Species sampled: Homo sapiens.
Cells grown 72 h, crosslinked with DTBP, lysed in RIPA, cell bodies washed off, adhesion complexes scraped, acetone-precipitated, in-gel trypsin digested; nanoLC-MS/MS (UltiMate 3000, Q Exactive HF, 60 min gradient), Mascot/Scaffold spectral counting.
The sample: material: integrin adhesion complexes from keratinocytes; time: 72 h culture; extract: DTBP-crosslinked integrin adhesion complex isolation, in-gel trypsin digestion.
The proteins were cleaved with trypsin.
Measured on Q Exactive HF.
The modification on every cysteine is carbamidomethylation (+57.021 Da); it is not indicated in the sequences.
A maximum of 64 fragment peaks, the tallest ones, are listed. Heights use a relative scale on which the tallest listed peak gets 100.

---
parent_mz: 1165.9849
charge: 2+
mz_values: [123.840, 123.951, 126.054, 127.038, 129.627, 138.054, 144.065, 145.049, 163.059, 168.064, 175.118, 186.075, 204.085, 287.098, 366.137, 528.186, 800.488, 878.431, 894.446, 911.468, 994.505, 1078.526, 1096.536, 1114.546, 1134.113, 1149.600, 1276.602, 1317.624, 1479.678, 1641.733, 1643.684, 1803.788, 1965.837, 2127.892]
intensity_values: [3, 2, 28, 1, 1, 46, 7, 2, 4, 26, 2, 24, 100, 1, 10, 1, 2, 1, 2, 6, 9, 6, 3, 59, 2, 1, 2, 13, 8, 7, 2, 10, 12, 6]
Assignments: -
Candidate: no reliable match